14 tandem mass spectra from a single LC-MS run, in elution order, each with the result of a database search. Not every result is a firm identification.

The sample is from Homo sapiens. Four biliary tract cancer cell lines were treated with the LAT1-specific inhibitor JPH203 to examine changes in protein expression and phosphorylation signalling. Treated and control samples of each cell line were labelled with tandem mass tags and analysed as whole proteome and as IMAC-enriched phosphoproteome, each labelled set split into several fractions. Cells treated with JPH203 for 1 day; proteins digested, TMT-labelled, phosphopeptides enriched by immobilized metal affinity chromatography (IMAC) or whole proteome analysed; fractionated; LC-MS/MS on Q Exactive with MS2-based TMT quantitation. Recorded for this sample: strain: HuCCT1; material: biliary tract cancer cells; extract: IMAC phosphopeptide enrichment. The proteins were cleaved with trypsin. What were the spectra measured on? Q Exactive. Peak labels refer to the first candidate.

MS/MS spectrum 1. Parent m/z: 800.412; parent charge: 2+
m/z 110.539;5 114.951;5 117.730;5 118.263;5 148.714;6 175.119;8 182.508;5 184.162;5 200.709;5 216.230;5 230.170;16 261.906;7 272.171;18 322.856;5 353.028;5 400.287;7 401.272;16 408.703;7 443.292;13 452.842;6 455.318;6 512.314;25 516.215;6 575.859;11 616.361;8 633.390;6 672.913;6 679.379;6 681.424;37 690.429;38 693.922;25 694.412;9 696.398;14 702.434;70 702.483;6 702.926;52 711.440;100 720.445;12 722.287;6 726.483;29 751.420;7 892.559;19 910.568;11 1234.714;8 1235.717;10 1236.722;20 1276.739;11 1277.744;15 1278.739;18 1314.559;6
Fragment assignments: 175.119 -> y1, 272.171 -> y2, 726.483 -> y4, 443.292 -> b2, 892.559 -> y6-H3PO4, 512.314 -> b3-H3PO4, 751.420 -> p-H3PO4++, 230.170 -> whole tag
Peptide call: (tmt)-GRS(ph)PS(ph)PK(tmt)PR, firm, 99%
Mods: a TMT 6/10/11-plex tag on the N-terminus, phosphorylation on S3, phosphorylation on S5 and a TMT 6/10/11-plex tag on K7; Explained intensity: 18%; Cleavages seen: 4 of 8; Organism: Homo sapiens; Measured neutral mass: 1598.809 Da

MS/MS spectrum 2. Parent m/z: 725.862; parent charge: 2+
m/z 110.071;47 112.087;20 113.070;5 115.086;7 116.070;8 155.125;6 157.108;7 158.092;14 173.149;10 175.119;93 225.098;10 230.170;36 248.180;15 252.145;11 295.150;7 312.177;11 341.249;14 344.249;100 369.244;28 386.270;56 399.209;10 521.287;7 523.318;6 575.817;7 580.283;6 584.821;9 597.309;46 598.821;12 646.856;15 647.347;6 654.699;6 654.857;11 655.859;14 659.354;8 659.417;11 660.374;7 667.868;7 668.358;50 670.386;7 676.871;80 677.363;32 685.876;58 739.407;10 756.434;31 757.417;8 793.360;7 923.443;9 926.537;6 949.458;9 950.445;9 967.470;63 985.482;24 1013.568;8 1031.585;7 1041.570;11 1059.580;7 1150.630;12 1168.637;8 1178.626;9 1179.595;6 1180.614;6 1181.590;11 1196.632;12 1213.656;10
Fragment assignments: 175.119 -> y1, 312.177 -> y2, 399.209 -> y3, 597.309 -> y5, 386.270 -> b1, 157.108 -> y1-H2O, 158.092 -> y1-NH3, 295.150 -> y2-NH3, 580.283 -> y5-NH3, 967.470 -> y9-H3PO4, 523.318 -> b3-NH3, 670.386 -> b4-NH3, 756.434 -> b5-H3PO4, 1041.570 -> b8-H3PO4, 521.287 -> b8-H3PO4++, 1178.626 -> b9-H3PO4, 676.871 -> p-H3PO4++, 225.098 -> internal SH, 110.071 -> H immonium, 112.087 -> R-NH3 immonium, 230.170 -> whole tag
Peptide call: (tmt)-RPGFS(ph)PTSHR, firm, 99%
Mods: a TMT 6/10/11-plex tag on the N-terminus and phosphorylation on S5; Explained intensity: 48%; Cleavages seen: 5 of 9; Organism: Homo sapiens; Measured neutral mass: 1449.709 Da

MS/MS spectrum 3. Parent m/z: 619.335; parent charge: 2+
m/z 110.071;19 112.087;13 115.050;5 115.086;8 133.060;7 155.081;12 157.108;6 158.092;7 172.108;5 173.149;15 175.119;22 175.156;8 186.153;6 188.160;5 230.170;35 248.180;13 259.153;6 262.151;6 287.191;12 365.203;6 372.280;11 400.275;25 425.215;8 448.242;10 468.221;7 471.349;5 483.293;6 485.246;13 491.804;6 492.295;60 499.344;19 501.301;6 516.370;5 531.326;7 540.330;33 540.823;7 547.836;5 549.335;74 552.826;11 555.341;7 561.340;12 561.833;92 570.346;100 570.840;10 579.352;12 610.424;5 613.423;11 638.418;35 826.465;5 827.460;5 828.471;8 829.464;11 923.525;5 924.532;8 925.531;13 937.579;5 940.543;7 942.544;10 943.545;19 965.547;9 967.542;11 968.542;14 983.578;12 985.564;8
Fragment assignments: 175.119 -> y1, 262.151 -> y2, 287.191 -> b1, 400.275 -> b2, 499.344 -> b3, 157.108 -> y1-H2O, 158.092 -> y1-NH3, 485.246 -> y5-H3PO4, 638.418 -> b4-NH3, 483.293 -> b8-H3PO4++, 372.280 -> a2, 471.349 -> a3, 570.346 -> p-H3PO4++, 112.087 -> R-NH3 immonium, 230.170 -> whole tag
Peptide call: (tmt)-GLVRPGS(ph)SR, fair, 75% / (tmt)-GLVRPGSS(ph)R, speculative, 20%
The peaks do not settle the modification site.
Organism: Homo sapiens; Measured neutral mass: 1236.655 Da

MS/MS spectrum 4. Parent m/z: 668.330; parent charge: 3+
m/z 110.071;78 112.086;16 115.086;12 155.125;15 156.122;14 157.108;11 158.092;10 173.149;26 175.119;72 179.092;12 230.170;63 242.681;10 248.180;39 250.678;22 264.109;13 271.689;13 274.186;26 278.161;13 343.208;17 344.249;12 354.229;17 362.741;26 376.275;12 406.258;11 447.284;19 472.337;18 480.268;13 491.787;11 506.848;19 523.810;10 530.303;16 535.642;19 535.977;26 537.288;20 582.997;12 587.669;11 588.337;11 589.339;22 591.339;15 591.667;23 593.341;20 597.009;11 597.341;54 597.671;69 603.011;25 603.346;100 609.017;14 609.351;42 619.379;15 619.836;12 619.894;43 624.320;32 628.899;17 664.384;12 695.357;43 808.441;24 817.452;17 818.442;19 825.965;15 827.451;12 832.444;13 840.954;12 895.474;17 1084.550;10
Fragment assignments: 175.119 -> y1, 274.186 -> y2, 271.689 -> b2++, 157.108 -> y1-H2O, 158.092 -> y1-NH3, 343.208 -> y3-H3PO4, 480.268 -> y4-H3PO4, 537.288 -> y5-H3PO4, 624.320 -> y6-H3PO4, 695.357 -> y7-H3PO4, 808.441 -> y8-H3PO4, 895.474 -> y9-H3PO4, 362.741 -> b4-H3PO4++, 406.258 -> b5-H3PO4++, 664.384 -> b11-H3PO4++, 110.071 -> H immonium, 112.086 -> R-NH3 immonium, 230.170 -> whole tag
Peptide call: (tmt)-RRLS(ph)STSLASGHS(ph)VR, good, 90% / (tmt)-RRLSS(ph)TSLASGHS(ph)VR, speculative, 5%
The peaks do not settle the modification site.
Mods: a TMT 6/10/11-plex tag on the N-terminus, phosphorylation on S4 and phosphorylation on S13; Explained intensity: 34%; Cleavages seen: 3 of 14; Organism: Homo sapiens; Measured neutral mass: 2001.968 Da

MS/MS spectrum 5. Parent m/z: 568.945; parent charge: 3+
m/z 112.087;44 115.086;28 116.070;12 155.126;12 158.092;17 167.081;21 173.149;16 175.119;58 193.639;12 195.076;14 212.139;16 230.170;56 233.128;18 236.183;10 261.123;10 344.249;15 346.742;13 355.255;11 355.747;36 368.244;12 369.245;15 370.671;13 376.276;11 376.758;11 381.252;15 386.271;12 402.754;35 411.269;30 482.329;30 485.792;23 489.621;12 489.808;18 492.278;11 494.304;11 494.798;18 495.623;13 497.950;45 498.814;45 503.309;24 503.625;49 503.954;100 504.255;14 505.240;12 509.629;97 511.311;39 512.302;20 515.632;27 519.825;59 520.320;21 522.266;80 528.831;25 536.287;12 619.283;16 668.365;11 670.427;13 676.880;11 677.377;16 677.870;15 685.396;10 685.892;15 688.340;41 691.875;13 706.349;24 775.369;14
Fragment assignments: 175.119 -> y1, 522.266 -> y4, 386.271 -> b1, 193.639 -> b1++, 376.758 -> b4++, 158.092 -> y1-NH3, 504.255 -> y4-H2O, 505.240 -> y4-NH3, 688.340 -> y6-H3PO4, 482.329 -> b2-NH3, 368.244 -> b4-NH3++, 411.269 -> b5-H3PO4++, 536.287 -> p-H3PO4+++, 112.087 -> R-NH3 immonium, 230.170 -> whole tag
Peptide call: (tmt)-RLPRS(ph)PS(ph)PYSR, good, 95%
Mods: a TMT 6/10/11-plex tag on the N-terminus, phosphorylation on S5 and phosphorylation on S7; Explained intensity: 28%; Cleavages seen: 4 of 10; Organism: Homo sapiens; Measured neutral mass: 1703.813 Da

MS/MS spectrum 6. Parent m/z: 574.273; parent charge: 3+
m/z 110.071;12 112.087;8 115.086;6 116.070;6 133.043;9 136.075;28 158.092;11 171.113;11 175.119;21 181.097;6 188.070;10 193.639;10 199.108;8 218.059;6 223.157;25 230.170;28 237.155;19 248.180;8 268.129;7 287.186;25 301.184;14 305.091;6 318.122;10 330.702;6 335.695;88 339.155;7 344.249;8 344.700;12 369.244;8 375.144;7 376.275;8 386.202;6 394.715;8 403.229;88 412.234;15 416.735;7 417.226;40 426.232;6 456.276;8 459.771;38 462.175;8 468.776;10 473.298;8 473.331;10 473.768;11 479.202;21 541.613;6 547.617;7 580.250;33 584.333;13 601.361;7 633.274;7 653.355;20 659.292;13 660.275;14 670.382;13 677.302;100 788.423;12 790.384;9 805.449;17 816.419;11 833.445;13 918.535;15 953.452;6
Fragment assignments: 175.119 -> y1, 479.202 -> y4, 580.250 -> y5, 677.302 -> y6, 339.155 -> y6++, 790.384 -> y7, 953.452 -> y8, 193.639 -> b1++, 473.298 -> b2, 237.155 -> b2++, 601.361 -> b3, 301.184 -> b3++, 158.092 -> y1-NH3, 318.122 -> y2-NH3, 375.144 -> y3-NH3, 462.175 -> y4-NH3, 659.292 -> y6-H2O, 660.275 -> y6-NH3, 456.276 -> b2-NH3, 584.333 -> b3-NH3, 670.382 -> b4-H3PO4, 335.695 -> b4-H3PO4++, 833.445 -> b5-H3PO4, 417.226 -> b5-H3PO4++, 473.768 -> b6-H3PO4++, 541.613 -> p-H3PO4+++, 171.113 -> internal PT-CO, 181.097 -> internal PT-H2O, 199.108 -> internal PT, 218.059 -> internal GC(cam), 305.091 -> internal SGC(cam), 112.087 -> R-NH3 immonium, 133.043 -> C(cam) immonium, 136.075 -> Y immonium, 230.170 -> whole tag
Peptide call: (tmt)-RSQS(ph)YIPTSGC(cam)R, firm, 99%
Mods: a TMT 6/10/11-plex tag on the N-terminus, phosphorylation on S4 and carbamidomethylation on C11; Explained intensity: 60%; Cleavages seen: 9 of 11; Organism: Homo sapiens; Measured neutral mass: 1719.797 Da

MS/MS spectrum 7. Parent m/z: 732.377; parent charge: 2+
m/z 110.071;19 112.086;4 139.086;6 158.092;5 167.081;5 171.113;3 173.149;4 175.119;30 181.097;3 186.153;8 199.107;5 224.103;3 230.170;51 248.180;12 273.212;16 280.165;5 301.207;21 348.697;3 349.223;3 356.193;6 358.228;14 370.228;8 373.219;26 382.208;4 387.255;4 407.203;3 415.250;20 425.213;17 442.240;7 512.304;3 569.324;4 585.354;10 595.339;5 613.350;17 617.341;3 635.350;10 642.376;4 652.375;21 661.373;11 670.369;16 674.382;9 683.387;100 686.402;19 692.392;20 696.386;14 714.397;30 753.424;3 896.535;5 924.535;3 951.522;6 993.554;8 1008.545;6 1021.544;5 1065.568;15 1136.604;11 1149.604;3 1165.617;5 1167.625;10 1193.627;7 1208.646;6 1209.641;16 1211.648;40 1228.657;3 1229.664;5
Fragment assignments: 175.119 -> y1, 373.219 -> y3, 301.207 -> b1, 358.228 -> b2, 415.250 -> b3, 512.304 -> b4, 613.350 -> b5, 714.397 -> b6, 924.535 -> b8, 158.092 -> y1-NH3, 356.193 -> y3-NH3, 442.240 -> y4-H3PO4, 652.375 -> y6-H3PO4, 753.424 -> y7-H3PO4, 951.522 -> y9-H3PO4, 1008.545 -> y10-H3PO4, 1065.568 -> y11-H3PO4, 595.339 -> b5-H2O, 696.386 -> b6-H2O, 993.554 -> b9-H3PO4, 273.212 -> a1, 387.255 -> a3, 585.354 -> a5, 686.402 -> a6, 896.535 -> a8, 683.387 -> p-H3PO4++, 171.113 -> internal PT-CO, 181.097 -> internal PT-H2O, 199.107 -> internal PT, 112.086 -> R-NH3 immonium, 230.170 -> whole tag
Peptide call: (tmt)-AGGPTTPLS(ph)PTR, firm, 99%
Mods: a TMT 6/10/11-plex tag on the N-terminus and phosphorylation on S9; Explained intensity: 62%; Cleavages seen: 9 of 11; Organism: Homo sapiens; Measured neutral mass: 1462.739 Da

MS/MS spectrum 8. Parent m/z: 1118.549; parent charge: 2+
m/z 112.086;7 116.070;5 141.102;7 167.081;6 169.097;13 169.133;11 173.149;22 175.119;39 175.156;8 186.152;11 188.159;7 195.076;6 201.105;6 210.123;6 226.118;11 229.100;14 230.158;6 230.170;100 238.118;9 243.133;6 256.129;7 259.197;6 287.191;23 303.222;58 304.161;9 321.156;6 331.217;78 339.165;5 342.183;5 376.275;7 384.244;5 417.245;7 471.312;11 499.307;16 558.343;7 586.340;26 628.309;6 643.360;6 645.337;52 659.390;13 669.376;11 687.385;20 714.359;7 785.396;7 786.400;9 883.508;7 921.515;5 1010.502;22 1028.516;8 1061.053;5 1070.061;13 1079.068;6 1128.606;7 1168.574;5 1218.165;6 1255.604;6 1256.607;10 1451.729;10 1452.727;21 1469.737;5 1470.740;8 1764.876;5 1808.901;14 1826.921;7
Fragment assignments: 175.119 -> y1, 304.161 -> y2, 417.245 -> y3, 645.337 -> y5, 331.217 -> b1, 499.307 -> b3, 586.340 -> b4, 687.385 -> b5, 883.508 -> b7, 1128.606 -> b10, 628.309 -> y5-NH3, 714.359 -> y6-H3PO4, 785.396 -> y7-H3PO4, 1010.502 -> y9-H3PO4, 1168.574 -> y11-H3PO4, 1255.604 -> y12-H3PO4, 1451.729 -> y14-H3PO4, 669.376 -> b5-H2O, 303.222 -> a1, 471.312 -> a3, 558.343 -> a4, 659.390 -> a5, 141.102 -> internal PA-CO, 169.097 -> internal PA, 201.105 -> internal PM-CO, 226.118 -> internal PQ, 229.100 -> internal PM, 238.118 -> internal PAS-H2O, 243.133 -> internal IE, 256.129 -> internal PAS, 342.183 -> internal PMI, 112.086 -> R-NH3 immonium, 230.170 -> whole tag
Peptide call: (tmt)-TPASTPVSGTPQAS(ph)PMIER, firm, 99%
Mods: a TMT 6/10/11-plex tag on the N-terminus and phosphorylation on S14; Explained intensity: 70%; Cleavages seen: 10 of 18; Organism: Homo sapiens; Measured neutral mass: 2235.083 Da

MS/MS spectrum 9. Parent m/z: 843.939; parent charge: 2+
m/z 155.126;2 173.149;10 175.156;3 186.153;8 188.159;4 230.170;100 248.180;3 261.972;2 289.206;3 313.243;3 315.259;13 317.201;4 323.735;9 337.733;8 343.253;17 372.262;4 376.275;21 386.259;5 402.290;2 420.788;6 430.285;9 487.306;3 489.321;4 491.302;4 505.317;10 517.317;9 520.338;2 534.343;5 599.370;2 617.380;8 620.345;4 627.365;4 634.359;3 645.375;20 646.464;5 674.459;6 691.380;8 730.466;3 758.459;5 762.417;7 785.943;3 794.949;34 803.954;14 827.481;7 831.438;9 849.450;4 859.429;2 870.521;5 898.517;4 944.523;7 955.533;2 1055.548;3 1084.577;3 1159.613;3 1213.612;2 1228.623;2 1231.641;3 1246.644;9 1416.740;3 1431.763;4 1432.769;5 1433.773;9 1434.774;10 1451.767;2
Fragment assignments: 376.275 -> y1, 505.317 -> y2, 634.359 -> y3, 691.380 -> y4, 762.417 -> y5, 343.253 -> b1, 430.285 -> b2, 517.317 -> b3, 645.375 -> b4, 758.459 -> b5, 487.306 -> y2-H2O, 831.438 -> y6-H3PO4, 944.523 -> y7-H3PO4, 1159.613 -> y9-H3PO4, 1246.644 -> y10-H3PO4, 627.365 -> b4-H2O, 827.481 -> b6-H3PO4, 898.517 -> b7-H3PO4, 955.533 -> b8-H3PO4, 1084.577 -> b9-H3PO4, 1213.612 -> b10-H3PO4, 315.259 -> a1, 402.290 -> a2, 489.321 -> a3, 617.380 -> a4, 730.466 -> a5, 794.949 -> p-H3PO4++, 230.170 -> whole tag
Peptide call: (tmt)-LSSQIS(ph)AGEEK(tmt), firm, 99%
Mods: a TMT 6/10/11-plex tag on the N-terminus, phosphorylation on S6 and a TMT 6/10/11-plex tag on K11; Explained intensity: 66%; Cleavages seen: 10 of 10; Organism: Homo sapiens; Measured neutral mass: 1685.863 Da

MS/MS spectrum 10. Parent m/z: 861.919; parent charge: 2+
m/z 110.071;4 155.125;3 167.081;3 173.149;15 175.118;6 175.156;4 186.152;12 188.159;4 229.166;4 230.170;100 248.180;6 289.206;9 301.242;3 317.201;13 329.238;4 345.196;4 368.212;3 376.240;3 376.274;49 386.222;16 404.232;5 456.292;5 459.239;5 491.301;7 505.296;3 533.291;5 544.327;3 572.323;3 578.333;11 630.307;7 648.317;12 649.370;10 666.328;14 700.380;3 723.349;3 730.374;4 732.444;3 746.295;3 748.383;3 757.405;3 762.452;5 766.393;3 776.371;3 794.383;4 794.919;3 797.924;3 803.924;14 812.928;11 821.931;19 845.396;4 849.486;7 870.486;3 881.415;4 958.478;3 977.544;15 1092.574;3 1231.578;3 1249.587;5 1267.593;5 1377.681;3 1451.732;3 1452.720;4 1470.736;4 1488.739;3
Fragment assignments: 376.274 -> y1, 491.301 -> y2, 578.333 -> y3, 649.370 -> y4, 762.452 -> y5, 849.486 -> y6, 977.544 -> y8, 1092.574 -> y9, 317.201 -> b1, 746.295 -> b4, 386.222 -> b2-H3PO4, 533.291 -> b3-H3PO4, 648.317 -> b4-H3PO4, 776.371 -> b6-H3PO4, 1249.587 -> b11-H3PO4, 289.206 -> a1, 812.928 -> p-H3PO4++, 230.170 -> whole tag
Peptide call: (tmt)-SS(ph)FDGASLASDK(tmt), good, 95%
Mods: a TMT 6/10/11-plex tag on the N-terminus, phosphorylation on S2 and a TMT 6/10/11-plex tag on K12; Explained intensity: 56%; Cleavages seen: 9 of 11; Organism: Homo sapiens; Measured neutral mass: 1721.823 Da

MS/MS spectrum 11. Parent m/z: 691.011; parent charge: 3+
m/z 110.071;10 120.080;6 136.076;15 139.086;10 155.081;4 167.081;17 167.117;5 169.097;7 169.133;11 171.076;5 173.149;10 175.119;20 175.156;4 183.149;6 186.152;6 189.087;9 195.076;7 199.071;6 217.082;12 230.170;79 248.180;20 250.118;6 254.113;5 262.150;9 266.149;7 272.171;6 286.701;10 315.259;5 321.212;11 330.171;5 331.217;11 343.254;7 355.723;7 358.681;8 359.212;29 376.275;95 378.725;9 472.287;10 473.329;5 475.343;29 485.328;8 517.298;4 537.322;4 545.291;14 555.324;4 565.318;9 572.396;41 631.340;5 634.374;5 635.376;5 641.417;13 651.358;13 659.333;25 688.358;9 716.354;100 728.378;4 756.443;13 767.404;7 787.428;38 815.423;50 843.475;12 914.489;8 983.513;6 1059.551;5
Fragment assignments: 376.275 -> y1, 475.343 -> y2, 572.396 -> y3, 286.701 -> y3++, 359.212 -> b1, 545.291 -> b2, 659.333 -> b3, 716.354 -> b4, 815.423 -> b5, 914.489 -> b6, 641.417 -> y4-H3PO4, 321.212 -> y4-H3PO4++, 756.443 -> y5-H3PO4, 378.725 -> y5-H3PO4++, 843.475 -> y6-H3PO4, 1059.551 -> y8-H3PO4, 983.513 -> b7-H2O, 331.217 -> a1, 517.298 -> a2, 631.340 -> a3, 688.358 -> a4, 787.428 -> a5, 189.087 -> internal SE-CO, 199.071 -> internal SE-H2O, 217.082 -> internal SE, 230.170 -> whole tag
Peptide call: (tmt)-EWNGVVSESDS(ph)PVK(tmt), firm, 99%
Mods: a TMT 6/10/11-plex tag on the N-terminus, phosphorylation on S11 and a TMT 6/10/11-plex tag on K14; Explained intensity: 68%; Cleavages seen: 9 of 13; Organism: Homo sapiens; Measured neutral mass: 2070.011 Da

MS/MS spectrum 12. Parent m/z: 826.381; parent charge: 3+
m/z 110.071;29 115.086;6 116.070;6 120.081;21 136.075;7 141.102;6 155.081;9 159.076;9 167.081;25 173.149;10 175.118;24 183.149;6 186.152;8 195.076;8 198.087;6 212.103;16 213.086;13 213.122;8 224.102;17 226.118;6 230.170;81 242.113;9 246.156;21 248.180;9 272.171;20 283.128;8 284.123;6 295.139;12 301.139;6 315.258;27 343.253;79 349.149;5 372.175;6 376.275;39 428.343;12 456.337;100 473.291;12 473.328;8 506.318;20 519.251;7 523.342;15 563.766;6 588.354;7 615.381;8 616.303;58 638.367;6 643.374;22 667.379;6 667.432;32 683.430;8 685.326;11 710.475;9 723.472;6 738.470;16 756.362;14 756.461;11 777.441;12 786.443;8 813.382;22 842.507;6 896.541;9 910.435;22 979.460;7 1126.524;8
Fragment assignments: 175.118 -> y1, 246.156 -> y2, 519.251 -> y5, 616.303 -> y6, 343.253 -> b1, 456.337 -> b2, 667.432 -> b4, 738.470 -> b5, 896.541 -> b7, 685.326 -> y7-H3PO4, 756.362 -> y8-H3PO4, 813.382 -> y9-H3PO4, 910.435 -> y10-H3PO4, 315.258 -> a1, 428.343 -> a2, 710.475 -> a5, 155.081 -> internal PG, 159.076 -> internal TG, 212.103 -> internal PN, 224.102 -> internal PGS-H2O, 226.118 -> internal PGA, 242.113 -> internal PGS, 120.081 -> F immonium, 230.170 -> whole tag
Peptide call: (tmt)-LIPNATGTGTFS(ph)PGAS(ph)PGSEAR, tentative, 60% / (tmt)-LIPNATGT(ph)GTFSPGAS(ph)PGSEAR, speculative, 20% / (tmt)-LIPNATGTGT(ph)FSPGAS(ph)PGSEAR, speculative, 15%
The peaks do not settle the modification site.
Organism: Homo sapiens; Measured neutral mass: 2476.121 Da

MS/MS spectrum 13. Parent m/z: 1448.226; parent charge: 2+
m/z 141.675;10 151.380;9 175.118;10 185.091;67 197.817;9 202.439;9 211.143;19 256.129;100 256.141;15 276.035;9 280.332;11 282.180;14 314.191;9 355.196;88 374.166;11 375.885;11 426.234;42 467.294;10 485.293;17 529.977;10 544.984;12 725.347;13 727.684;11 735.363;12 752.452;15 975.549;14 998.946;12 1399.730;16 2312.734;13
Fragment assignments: 175.118 -> y1, 485.293 -> y4, 752.452 -> y7, 185.091 -> b2, 256.129 -> b3, 355.196 -> b4, 426.234 -> b5, 314.191 -> y2-NH3, 975.549 -> y10-H3PO4, 211.143 -> internal PL, 282.180 -> internal APL
Peptide call: (ac)-AAAVAAPLAAGGEEAAATTSVPGS(ph)PGLPGRR, good, 85%
Mods: acetylation on the N-terminus and phosphorylation on S24; Explained intensity: 66%; Cleavages seen: 7 of 30; Organism: Homo sapiens; Measured neutral mass: 2894.437 Da

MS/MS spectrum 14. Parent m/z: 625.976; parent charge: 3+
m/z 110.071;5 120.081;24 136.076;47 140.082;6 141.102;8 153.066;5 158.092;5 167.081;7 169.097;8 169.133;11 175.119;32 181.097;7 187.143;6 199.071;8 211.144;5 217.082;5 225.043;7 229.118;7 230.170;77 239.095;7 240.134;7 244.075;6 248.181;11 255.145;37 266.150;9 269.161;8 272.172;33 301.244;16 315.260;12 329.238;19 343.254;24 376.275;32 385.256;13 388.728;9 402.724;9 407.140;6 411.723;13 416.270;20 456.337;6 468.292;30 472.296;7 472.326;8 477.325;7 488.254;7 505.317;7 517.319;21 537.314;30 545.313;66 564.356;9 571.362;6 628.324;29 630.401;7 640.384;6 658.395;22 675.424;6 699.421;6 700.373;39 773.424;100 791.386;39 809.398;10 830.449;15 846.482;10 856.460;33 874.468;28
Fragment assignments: 175.119 -> y1, 272.172 -> y2, 385.256 -> y3, 329.238 -> b1, 416.270 -> b2, 545.313 -> b3, 658.395 -> b4, 773.424 -> b5, 874.468 -> b6, 158.092 -> y1-NH3, 255.145 -> y2-NH3, 468.292 -> y4-H3PO4, 628.324 -> y5-H3PO4, 791.386 -> y6-H3PO4, 640.384 -> b4-H2O, 856.460 -> b6-H2O, 301.244 -> a1, 517.319 -> a3, 630.401 -> a4, 846.482 -> a6, 199.071 -> internal SE-H2O, 211.144 -> internal LP, 217.082 -> internal SE, 229.118 -> internal LD, 136.076 -> Y immonium, 230.170 -> whole tag
Peptide call: (tmt)-VSELDTIYC(cam)T(ph)LPR, firm, 99%
Mods: a TMT 6/10/11-plex tag on the N-terminus, carbamidomethylation on C9 and phosphorylation on T10; Explained intensity: 64%; Cleavages seen: 9 of 12; Organism: Homo sapiens; Measured neutral mass: 1874.906 Da